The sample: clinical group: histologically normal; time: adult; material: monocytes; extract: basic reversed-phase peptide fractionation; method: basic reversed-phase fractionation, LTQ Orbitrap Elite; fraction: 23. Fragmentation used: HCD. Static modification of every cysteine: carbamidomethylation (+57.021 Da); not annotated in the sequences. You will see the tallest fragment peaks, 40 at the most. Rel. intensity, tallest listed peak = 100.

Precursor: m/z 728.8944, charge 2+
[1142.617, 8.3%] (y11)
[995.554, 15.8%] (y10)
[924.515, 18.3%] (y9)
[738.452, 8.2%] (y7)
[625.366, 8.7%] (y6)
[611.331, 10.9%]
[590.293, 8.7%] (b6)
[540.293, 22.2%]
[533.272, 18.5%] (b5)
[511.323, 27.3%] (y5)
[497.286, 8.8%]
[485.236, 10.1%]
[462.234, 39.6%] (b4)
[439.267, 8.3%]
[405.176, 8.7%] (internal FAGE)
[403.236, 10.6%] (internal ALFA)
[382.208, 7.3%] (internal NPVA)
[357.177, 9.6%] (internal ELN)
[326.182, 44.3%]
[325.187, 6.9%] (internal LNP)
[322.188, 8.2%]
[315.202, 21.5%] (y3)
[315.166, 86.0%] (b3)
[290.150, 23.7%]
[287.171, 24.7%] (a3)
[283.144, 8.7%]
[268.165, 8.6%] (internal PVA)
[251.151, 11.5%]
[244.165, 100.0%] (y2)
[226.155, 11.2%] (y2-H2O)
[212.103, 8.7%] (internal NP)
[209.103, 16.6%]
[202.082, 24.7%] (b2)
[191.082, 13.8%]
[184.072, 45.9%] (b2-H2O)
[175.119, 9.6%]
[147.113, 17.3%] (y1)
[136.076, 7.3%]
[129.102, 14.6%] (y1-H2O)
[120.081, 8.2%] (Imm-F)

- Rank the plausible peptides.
  [Carbamyl]-SALFAGELNPVAPK, probability 99%

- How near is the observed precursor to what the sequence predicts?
  The m/z calculates to 728.8934, so the error is +1.4 ppm.